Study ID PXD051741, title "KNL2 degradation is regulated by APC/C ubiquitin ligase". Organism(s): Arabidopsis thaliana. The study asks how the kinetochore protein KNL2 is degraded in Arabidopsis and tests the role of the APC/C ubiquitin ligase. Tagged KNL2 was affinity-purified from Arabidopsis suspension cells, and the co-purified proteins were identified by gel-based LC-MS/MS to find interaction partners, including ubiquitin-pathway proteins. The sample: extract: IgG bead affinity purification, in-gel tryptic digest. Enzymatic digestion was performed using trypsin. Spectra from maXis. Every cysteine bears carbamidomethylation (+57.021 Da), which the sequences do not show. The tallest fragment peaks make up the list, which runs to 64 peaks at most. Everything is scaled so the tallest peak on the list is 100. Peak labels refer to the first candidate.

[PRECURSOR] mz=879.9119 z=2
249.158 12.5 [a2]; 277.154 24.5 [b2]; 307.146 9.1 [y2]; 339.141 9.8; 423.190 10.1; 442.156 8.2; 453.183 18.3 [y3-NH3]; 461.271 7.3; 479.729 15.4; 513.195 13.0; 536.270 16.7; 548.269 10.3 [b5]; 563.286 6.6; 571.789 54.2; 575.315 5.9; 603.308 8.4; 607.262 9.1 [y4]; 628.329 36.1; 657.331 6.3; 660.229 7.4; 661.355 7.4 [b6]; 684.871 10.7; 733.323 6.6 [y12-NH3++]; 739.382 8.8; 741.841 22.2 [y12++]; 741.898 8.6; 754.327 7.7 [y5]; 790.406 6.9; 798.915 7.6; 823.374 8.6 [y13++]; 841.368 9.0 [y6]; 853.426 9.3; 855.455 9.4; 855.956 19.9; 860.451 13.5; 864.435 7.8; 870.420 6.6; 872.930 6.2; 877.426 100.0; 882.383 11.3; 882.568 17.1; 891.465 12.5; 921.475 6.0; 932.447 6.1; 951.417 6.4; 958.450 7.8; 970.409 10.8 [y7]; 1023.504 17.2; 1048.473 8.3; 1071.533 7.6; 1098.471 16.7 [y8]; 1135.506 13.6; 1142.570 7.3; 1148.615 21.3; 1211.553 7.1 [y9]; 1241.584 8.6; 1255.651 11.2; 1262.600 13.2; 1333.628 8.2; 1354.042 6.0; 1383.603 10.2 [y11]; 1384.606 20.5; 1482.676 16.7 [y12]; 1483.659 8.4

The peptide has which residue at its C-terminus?
Lysine, K.

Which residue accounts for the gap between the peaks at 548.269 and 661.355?
The interval measures 113.086 and matches leucine or isoleucine (L/I), residue mass 113.084.

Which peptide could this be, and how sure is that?
- IYVGDIQESFHYCK 99%

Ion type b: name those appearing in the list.
b2, b5 and b6.

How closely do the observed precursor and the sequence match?
The calculated value is m/z 879.9114, and the resulting error is +0.5 ppm.

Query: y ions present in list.
y2, y4, y5, y6, y7, y8, y9, y11, y12 and y13.